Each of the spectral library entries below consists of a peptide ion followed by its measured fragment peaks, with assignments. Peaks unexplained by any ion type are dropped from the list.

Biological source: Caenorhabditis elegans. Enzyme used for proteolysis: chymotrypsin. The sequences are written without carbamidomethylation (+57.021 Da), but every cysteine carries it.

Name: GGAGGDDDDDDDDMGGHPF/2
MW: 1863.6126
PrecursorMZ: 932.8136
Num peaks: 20
158.092 10 a3
186.088 43 b3
230.078 19 int GGD
252.109 47 int GGH
263.140 100 y2
301.116 18 int AGGD
345.104 12 int GGDD
382.187 16 y3-H2O
383.149 18 int MGGH
403.110 14 int GDDD
415.156 13 b6
514.242 35 y5
645.282 28 y6
760.309 18 y7
875.340 20 y8
990.362 25 y9
1105.389 24 y10
1220.422 25 y11
1335.447 29 y12
1450.465 22 y13
Estimated confidence: firm

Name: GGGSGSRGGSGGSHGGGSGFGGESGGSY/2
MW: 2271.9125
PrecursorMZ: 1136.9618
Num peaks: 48
182.081 14 y1
202.082 10 int GGS
244.093 10 int GGE
269.114 13 y2
365.147 9 y4-H2O
452.180 12 y5-H2O
470.187 13 y5
540.733 10 b14-H2O^2
549.738 13 b14^2
559.260 17 b7
569.245 11 b15-H2O^2
578.250 14 b15^2
635.271 15 b17^2
669.781 19 b18-H2O^2
695.260 11 y8-H2O
780.831 19 b20^2
789.359 9 a11
800.336 11 b11-NH3
809.345 19 b21^2
817.355 20 b11
846.381 9 a12
874.378 28 b12
893.367 14 b23-H2O^2
933.415 62 a13
943.396 17 b13-H2O
961.409 44 b13
1037.423 11 b27-H2O^2
1070.473 100 a14
1098.469 95 b14
1127.494 25 a15
1155.493 39 b15
1184.516 19 a16
1212.512 42 b16
1241.545 18 a17
1269.533 23 b17
1312.525 14 y15
1328.573 29 a18
1338.556 14 b18-H2O
1356.568 27 b18
1385.594 18 a19
1395.569 11 b19-H2O
1413.590 47 b19
1532.659 97 a20
1560.652 14 b20
1674.701 33 b22
1803.742 32 b23
1890.784 13 b24
1947.798 14 b25
Estimated confidence: firm